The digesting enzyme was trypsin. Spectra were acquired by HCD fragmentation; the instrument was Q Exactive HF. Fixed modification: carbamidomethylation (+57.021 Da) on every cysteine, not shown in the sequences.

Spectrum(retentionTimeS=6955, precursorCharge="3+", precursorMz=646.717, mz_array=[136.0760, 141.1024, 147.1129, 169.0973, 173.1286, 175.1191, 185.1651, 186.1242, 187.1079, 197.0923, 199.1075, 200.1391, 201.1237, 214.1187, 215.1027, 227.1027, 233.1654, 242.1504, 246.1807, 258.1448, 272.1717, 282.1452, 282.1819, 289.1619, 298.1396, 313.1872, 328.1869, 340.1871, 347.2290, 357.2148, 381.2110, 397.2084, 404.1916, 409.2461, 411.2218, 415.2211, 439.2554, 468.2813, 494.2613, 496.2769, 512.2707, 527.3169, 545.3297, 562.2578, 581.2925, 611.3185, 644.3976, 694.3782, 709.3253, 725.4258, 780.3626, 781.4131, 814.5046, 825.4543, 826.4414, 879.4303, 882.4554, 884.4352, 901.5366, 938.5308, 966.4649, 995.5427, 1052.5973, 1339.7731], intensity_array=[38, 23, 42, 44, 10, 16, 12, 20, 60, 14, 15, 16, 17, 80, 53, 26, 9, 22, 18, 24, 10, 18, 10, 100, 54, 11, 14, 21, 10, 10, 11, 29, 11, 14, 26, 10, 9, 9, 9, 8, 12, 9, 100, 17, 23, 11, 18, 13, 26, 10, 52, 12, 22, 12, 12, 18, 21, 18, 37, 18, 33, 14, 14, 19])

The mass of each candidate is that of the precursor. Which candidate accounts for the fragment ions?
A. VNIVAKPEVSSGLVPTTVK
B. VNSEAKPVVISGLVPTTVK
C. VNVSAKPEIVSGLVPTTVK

The peptide is VNVSAKPEIVSGLVPTTVK (C). Per candidate, the matched b and y ions number 8 for A, 9 for B and 12 for C.

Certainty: firm
Matched peaks: 545.3297 y5, 214.1187 b2, 147.1129 y1, 901.5366 y9, 258.1448 internal VSA, 814.5046 y8, 340.1871 internal PEI, 186.1242 a2, 1339.7731 y13, 644.3976 y6, 246.1807 y2, 938.5308 b9, 197.0923 b2-17, 825.4543 b8, 313.1872 b3, 357.2148 internal IVSG, 347.2290 y3, 439.2554 internal PEIV, 468.2813 internal KPEI, 527.3169 y5-18
Likely co-fragmented peptide: DVLSVAFSADNR, 2+, precursor 647.33. Ions: 175.1191 y1, 215.1027 b2, 289.1619 y2, 328.1869 b3, 404.1916 y3, 415.2211 b4, 562.2578 y5, 709.3253 y6, 780.3626 y7, 879.4303 y8, 966.4649 y9